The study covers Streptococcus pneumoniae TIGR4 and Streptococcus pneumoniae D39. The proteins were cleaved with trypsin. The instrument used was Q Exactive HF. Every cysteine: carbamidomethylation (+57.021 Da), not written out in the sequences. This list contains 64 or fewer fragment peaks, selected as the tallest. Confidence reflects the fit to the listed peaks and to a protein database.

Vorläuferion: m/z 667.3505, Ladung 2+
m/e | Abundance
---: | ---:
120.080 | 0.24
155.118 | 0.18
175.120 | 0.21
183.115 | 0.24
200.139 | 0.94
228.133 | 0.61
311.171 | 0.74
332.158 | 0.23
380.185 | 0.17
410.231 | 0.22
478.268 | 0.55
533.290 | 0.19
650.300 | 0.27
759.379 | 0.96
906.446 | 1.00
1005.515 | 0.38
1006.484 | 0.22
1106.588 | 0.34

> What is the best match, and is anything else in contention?
NLTVFPENMIR [almost certain]

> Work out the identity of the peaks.
y7 (906.446), y6 (759.379), a2 (200.139), b3-H2O (311.171), b2 (228.133), y8 (1005.515), immonium F (120.080), y1 (175.120), y4 (533.290)

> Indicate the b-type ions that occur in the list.
b2.

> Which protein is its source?
Adenylosuccinate lyase (purB, A0A0H2ZQC4, Streptococcus pneumoniae), residues 333 to 343.